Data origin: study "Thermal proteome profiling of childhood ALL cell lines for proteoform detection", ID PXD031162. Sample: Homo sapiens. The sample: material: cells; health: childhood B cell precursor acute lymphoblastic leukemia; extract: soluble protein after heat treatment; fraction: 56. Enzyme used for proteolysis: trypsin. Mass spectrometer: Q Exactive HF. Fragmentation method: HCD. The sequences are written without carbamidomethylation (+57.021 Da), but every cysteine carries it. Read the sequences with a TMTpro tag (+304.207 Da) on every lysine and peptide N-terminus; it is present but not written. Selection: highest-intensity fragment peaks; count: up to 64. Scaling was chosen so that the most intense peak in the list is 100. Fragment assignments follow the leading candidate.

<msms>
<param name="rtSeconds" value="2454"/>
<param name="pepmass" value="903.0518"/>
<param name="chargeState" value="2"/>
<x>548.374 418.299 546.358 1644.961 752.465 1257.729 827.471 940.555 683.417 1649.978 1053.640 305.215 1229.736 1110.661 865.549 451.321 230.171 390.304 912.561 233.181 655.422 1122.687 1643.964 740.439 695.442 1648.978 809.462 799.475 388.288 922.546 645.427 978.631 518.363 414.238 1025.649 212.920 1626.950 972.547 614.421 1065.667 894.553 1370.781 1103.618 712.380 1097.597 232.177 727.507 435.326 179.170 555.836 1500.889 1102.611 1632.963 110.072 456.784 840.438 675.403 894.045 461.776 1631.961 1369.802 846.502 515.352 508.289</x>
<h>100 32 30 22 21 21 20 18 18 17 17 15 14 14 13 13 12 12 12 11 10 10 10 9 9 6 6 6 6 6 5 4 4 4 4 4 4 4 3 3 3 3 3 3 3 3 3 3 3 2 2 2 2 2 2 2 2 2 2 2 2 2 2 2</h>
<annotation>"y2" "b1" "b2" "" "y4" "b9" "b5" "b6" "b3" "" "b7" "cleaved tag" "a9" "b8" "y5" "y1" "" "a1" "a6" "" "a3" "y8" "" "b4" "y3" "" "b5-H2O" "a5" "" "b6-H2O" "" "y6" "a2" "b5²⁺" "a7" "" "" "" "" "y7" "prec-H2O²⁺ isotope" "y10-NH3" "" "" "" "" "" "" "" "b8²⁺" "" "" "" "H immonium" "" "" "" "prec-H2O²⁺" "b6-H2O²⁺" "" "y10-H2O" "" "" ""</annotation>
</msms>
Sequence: LQHGSILGFPK [very high]
Theoretical neutral mass: 1804.0856 Da
Mass error: +1.9 ppm